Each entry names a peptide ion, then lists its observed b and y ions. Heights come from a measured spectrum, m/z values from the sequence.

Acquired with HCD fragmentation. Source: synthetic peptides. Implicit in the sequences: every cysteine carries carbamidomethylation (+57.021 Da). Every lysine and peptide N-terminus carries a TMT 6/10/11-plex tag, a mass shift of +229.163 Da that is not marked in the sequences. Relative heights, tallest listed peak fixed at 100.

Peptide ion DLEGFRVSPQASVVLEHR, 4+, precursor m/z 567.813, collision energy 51
```
175.119 | 100 y1
312.178 | 92 y2
345.197 | 67 b1
474.261 | 65 b6(2+)
567.311 | 64 b8(2+)
554.305 | 58 y4
458.281 | 43 b2
653.373 | 38 y5
644.345 | 37 b4
587.324 | 36 b3
679.867 | 36 b10(2+)
441.220 | 28 y3
791.414 | 20 b5
808.436 | 16 b13(2+)
523.795 | 15 b7(2+)
568.315 | 11 y10(2+)
752.441 | 10 y6
661.365 | 7 y12(2+)
715.385 | 7 b11(2+)
839.473 | 7 y7
615.838 | 6 b9(2+)
758.901 | 4 b12(2+)
156.593 | 3 y2(2+)
277.656 | 3 y4(2+)
910.510 | 3 y8
947.515 | 2 b6
327.190 | 1 y5(2+)
1133.615 | 1 b8
1358.727 | 1 b10
```

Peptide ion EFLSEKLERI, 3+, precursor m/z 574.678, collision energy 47
```
359.213 | 100 b1
506.281 | 95 b2
596.853 | 49 b6(2+)
619.365 | 46 b3
288.203 | 35 y2
835.440 | 27 b5
717.916 | 26 b8(2+)
706.397 | 23 b4
132.102 | 22 y1
417.246 | 20 y3
552.335 | 17 y7(2+)
682.411 | 10 y9(2+)
1103.662 | 10 y7
653.395 | 8 b7(2+)
```

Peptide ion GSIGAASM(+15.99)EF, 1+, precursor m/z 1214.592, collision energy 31
```
615.366 | 100 b5
686.403 | 96 b6
773.435 | 79 b7
544.329 | 55 b4
487.308 | 53 b3
374.224 | 40 b2
1049.513 | 13 b9
287.192 | 11 b1
920.471 | 8 b8
442.164 | 2 y3
529.196 | 2 y4
728.292 | 2 y7
841.376 | 1 y8
```

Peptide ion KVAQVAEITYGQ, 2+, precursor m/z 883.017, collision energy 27
```
699.940 | 100 b9(2+)
649.416 | 71 b8(2+)
592.874 | 56 b7(2+)
809.982 | 41 b11(2+)
781.471 | 16 b10(2+)
204.098 | 15 y2
1297.824 | 14 b8
367.161 | 13 y3
468.209 | 13 y4
1184.740 | 12 b7
528.352 | 9 b6(2+)
147.076 | 8 y1
984.661 | 7 b5
1055.698 | 6 b6
1398.872 | 6 b9
885.592 | 5 b4
581.293 | 4 y5
757.534 | 4 b3
587.428 | 3 b1
686.497 | 3 b2
710.336 | 2 y6
1618.957 | 1 b11
```

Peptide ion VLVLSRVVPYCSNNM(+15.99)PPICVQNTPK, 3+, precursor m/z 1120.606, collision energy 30
```
691.887 | 100 y10(2+)
989.526 | 68 b15(2+)
473.328 | 59 y2
1095.745 | 59 b8
1382.766 | 50 y10
916.009 | 41 b14(2+)
1075.577 | 32 y7
816.478 | 21 y5
1285.714 | 21 y9
688.419 | 18 y4
329.239 | 15 b1
915.546 | 15 y6
1133.037 | 15 y17(2+)
376.276 | 12 y1
574.376 | 12 y3
1143.121 | 12 b18(2+)
548.376 | 9 b8(2+)
996.677 | 9 b7
1978.045 | 9 b15
442.323 | 6 b2
541.391 | 6 b3
654.475 | 6 b4
765.404 | 6 y11(2+)
858.987 | 6 b13(2+)
1038.053 | 6 b16(2+)
1223.136 | 6 b19(2+)
1272.671 | 6 b20(2+)
1516.290 | 6 y24(2+)
```

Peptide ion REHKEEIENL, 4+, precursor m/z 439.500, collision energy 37
```
423.243 | 100 b6(3+)
503.952 | 29 b8(3+)
541.967 | 25 b9(3+)
380.229 | 21 b5(3+)
460.938 | 15 b7(3+)
132.102 | 13 y1
634.362 | 11 b6(2+)
690.904 | 4 b7(2+)
755.425 | 3 b8(2+)
258.161 | 2 b2(2+)
337.215 | 2 b4(3+)
193.639 | 1 b1(2+)
```